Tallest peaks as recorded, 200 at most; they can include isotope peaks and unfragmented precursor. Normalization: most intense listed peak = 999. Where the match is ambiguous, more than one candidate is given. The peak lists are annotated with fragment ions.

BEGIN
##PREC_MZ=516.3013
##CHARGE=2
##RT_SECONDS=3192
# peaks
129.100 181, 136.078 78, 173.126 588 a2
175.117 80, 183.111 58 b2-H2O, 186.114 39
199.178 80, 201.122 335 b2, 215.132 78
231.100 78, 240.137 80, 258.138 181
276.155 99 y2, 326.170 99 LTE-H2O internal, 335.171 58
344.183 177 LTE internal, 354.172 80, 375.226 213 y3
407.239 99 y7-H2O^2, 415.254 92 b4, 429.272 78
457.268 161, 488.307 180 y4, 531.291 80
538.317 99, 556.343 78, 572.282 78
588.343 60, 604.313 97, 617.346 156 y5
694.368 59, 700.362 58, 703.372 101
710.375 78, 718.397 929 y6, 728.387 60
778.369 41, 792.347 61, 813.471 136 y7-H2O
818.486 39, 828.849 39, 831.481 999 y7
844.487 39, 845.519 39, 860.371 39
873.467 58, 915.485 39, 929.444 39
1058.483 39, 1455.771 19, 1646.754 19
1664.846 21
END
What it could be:
#1 SLLTEIVEK [confident, 99%]
Modified residues: none
Precursor error: -2.9 ppm
Intensity explained: 61%
Backbone bonds with an ion: 6 of 8
Observed mass: 1030.588 Da
Stretches of unproven order: S1-L2, E8-K9

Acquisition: The sample was obtained from Cyprinus carpio. Sample details: material: skin mucus; treatment: Ichthyophthirius multifiliis exposure by cohabitation; time: 9 days post-exposure; group: exposed 9 days. Cleavage enzyme: trypsin. MS/MS acquired on TripleTOF 5600.